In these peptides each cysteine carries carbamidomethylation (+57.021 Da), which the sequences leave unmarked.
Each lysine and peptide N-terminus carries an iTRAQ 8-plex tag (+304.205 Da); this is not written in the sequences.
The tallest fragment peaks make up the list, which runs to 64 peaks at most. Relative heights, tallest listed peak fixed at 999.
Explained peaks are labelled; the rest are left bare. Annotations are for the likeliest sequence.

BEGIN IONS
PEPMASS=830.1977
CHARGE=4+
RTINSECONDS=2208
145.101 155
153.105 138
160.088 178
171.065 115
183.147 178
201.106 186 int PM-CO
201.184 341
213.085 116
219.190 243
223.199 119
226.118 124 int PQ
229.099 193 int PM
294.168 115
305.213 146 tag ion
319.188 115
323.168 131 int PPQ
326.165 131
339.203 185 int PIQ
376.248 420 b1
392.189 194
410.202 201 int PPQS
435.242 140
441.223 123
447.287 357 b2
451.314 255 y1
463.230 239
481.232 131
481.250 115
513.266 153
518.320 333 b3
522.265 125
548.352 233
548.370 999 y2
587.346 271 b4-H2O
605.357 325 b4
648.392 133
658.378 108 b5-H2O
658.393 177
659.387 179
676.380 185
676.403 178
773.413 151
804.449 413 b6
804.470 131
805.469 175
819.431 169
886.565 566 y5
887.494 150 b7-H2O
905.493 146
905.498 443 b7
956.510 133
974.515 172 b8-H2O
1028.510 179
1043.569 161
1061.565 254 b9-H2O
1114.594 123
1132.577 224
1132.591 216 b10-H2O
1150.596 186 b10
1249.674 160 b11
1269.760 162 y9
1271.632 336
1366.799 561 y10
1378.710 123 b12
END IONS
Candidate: AAASAQTSSAVETLPMMPPQSAPIQPK [very high]
Calculated monoisotopic mass: 3316.7621 Da | Precursor error: -0.1 ppm | Share of listed intensity explained: 55% | Backbone bonds with an ion: 14 of 26 | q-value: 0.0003 | Protein: Treacle protein (Tcof1, O08784) | Protein positions: 937-963

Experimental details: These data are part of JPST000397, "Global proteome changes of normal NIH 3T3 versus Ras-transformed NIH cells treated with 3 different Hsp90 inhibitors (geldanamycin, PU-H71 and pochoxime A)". Material from Mus musculus was analysed. Sample conditions: material: cultured fibroblast cells; time: 24 h treatment; medium: DMEM with 10% fetal bovine serum; mixed in run: normal NIH-3T3 and Ras-transformed NIH-3T3 cells treated with vehicle (DMSO), geldanamycin, PU-H71 or pochoxime A. The proteins were cleaved with trypsin. The spectra were recorded on TripleTOF 5600.